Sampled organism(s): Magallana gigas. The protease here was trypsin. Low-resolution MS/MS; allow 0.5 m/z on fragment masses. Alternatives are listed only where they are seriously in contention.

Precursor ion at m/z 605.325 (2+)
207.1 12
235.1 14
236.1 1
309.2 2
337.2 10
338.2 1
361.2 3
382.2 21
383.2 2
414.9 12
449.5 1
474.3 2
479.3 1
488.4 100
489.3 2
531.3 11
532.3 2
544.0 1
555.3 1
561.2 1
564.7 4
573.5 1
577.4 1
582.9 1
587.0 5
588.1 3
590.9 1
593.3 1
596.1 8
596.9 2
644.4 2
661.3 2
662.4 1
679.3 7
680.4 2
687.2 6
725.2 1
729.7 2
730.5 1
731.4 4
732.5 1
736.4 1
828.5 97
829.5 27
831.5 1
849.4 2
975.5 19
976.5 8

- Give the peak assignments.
  y_8^2 (488.4) | y_7 (828.5) | y_7 M+1 (829.5) | b_3 (382.2) | y_8 (975.5) | b_2 (235.1) | y_7^2 (414.9) | a_2 (207.1) | y_4 (531.3) | precursor-H2O^2 (596.1) | y_8 M+1 (976.5) | b_6 (679.3) | y_6 (731.4) | y_2 (361.2) | y_4 M+1 (532.3) | b_8 (849.4) | y_5 (644.4) | b_3 M+1 (383.2) | b_6 M+1 (680.4) | y_6 M+1 (732.5) | b_7 (736.4)

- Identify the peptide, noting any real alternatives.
  SFFPSLGLWR
Assignment confidence: almost certain

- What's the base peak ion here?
  Peak at m/z 488.4, assigned y_8^2: the last 8 residues (FPSLGLWR), charge 2+.

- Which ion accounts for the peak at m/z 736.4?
  m/z 736.4, ion b_7, the first 7 residues (SFFPSLG), charge 1+.

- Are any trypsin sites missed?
  It has none.

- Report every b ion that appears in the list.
  b2, b3, b6, b7 and b8.